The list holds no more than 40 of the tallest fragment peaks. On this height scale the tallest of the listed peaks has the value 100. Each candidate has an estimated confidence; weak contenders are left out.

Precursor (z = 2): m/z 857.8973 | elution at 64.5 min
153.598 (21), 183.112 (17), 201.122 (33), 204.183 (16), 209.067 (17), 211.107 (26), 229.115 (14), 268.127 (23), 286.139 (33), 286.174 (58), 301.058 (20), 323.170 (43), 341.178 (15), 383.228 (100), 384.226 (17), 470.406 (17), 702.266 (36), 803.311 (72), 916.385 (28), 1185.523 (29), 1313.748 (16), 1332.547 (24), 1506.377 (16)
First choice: EVGMLTGEDREDPPGL (90%)
Monoisotopic mass: 1713.7880 Da | Precursor mass error: -4.6 ppm | Cleavages seen: 5 of 15 | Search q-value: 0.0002
Peaks accounted for:
- a2, 201.122
- b2-H2O, 211.107
- b2, 229.115
- b3-H2O, 268.127
- b3, 286.139
- y3, 286.174
- y4, 383.228
- y11, 1185.523
- b12, 1332.547

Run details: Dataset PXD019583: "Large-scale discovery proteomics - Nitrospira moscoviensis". Organism of origin: Nitrospira moscoviensis. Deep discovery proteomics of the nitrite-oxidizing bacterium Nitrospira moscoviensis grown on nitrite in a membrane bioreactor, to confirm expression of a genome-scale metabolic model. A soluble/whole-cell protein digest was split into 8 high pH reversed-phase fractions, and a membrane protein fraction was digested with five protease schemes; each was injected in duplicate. Sample conditions: run type: fraction series; strain: M-1; genome: NZ_CP011801.1; material: cells; medium: NOB mineral salts medium with nitrite; setting: membrane bioreactor, steady state; extract: soluble protein fraction, high pH reversed-phase fractionated; fraction: high pH fraction 2. The digest was prepared with trypsin. Measured on Q Exactive.